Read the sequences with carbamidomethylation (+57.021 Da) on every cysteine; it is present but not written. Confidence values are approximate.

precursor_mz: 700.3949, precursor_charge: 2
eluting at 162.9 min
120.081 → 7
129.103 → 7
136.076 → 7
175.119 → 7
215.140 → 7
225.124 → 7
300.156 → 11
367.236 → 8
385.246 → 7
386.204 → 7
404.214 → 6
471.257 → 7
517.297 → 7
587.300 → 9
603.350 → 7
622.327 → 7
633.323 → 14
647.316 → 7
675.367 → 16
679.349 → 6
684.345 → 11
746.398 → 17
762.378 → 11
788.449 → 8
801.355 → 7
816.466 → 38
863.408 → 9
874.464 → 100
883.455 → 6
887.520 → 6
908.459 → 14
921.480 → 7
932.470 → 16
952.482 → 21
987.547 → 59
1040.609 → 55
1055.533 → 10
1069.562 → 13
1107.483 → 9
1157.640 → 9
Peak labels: {"874.464": "y9", "987.547": "y10", "746.398": "y7", "675.367": "y6", "300.156": "b3", "517.297": "y4", "225.124": "b2-H2O", "215.140": "a2", "129.103": "y1-H2O", "386.204": "y3-H2O", "404.214": "y3"}
Rank 1: ELGLLGAASAIEQK
Confidence: 0.99
PTMs: none
Chemical formula: C61H106N16O21
Calculated mass: 1398.7718 Da
Error: +2.4 ppm
Matched intensity: 42%
Bond coverage: 7 of 13
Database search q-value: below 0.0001
Observed mass: 1398.775 Da

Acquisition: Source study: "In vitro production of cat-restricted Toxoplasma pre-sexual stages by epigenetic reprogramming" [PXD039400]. Species listed for the study: Homo sapiens and Toxoplasma gondii RH. Digestion was done with trypsin. Spectra were acquired on Q Exactive HF.